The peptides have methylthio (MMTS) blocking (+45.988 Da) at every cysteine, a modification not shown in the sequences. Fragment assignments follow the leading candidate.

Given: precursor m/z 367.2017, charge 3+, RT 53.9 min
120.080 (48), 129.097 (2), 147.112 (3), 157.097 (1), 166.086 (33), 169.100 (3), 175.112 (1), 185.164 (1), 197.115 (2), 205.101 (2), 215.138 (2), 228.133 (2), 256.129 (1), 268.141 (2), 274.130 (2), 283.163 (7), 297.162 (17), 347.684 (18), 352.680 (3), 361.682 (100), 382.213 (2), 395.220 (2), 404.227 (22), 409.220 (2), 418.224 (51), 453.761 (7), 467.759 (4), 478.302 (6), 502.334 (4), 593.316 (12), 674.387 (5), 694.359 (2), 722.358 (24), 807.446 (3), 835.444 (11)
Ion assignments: {"166.086": "y1", "593.316": "b5", "297.162": "b5++", "722.358": "b6", "361.682": "b6++", "835.444": "b7", "418.224": "b7++", "467.759": "b8++", "352.680": "b6-H2O++", "409.220": "b7-H2O++", "694.359": "a6", "807.446": "a7", "120.080": "immonium F"}
Candidate peptides:
1. TTRPHELVF (98%)
Chemical formula: C50H78N14O14 | Theoretical neutral mass: 1098.5822 Da | Mass error: +1.0 ppm | Backbone bonds with an ion: 4 of 8 | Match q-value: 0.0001 | Observed mass: 1098.583 Da | Order taken from the database: T1-H5

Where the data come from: The sample material stems from Paramecium triaurelia. Anti-FLAG M2 agarose IP of whole-cell lysates; on-bead TCEP/MMTS reduction-alkylation and trypsin digestion; nano-LC RP-18 (0-35% ACN, 160 min) on an Orbitrap Elite with data-dependent MS/MS; label-free quantification. Enzymatic digestion was performed using trypsin. Instrument used: LTQ Orbitrap Elite.